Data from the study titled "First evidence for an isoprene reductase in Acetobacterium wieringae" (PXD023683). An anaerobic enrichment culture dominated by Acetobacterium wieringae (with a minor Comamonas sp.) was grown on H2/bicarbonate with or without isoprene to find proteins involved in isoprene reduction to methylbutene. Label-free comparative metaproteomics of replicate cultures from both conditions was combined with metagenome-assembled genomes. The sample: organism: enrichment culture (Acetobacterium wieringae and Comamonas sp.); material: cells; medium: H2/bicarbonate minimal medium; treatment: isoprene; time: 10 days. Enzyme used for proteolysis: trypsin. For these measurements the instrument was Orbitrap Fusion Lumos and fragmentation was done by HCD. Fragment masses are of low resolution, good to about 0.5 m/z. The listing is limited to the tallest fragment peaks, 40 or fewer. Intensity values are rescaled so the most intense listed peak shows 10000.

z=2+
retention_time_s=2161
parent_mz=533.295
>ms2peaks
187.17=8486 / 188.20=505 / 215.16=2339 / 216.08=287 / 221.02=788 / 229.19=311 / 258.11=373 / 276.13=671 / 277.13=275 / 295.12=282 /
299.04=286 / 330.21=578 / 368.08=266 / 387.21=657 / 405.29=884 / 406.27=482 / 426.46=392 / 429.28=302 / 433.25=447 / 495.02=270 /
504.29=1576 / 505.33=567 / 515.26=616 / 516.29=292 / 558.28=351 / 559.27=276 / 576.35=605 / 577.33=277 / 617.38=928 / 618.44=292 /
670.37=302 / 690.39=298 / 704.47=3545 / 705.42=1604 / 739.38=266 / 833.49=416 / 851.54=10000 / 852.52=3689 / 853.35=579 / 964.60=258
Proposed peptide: TLFSIVEEK [99%]
Modified residues: none | Intensity explained: 80% | Measured neutral mass: 1064.575 Da | Stretches of unproven order: E8-K9
Peak labels: 187.17 a2, 215.16 b2, 258.11 y2-H2O, 276.13 y2, 387.21 y3-H2O, 405.29 y3, 426.46 y7++, 504.29 y4, 505.33 y4 isotope, 617.38 y5, 618.44 y5 isotope, 704.47 y6, 705.42 y6 isotope, 833.49 y7-H2O, 851.54 y7, 852.52 y7 isotope, 964.60 y8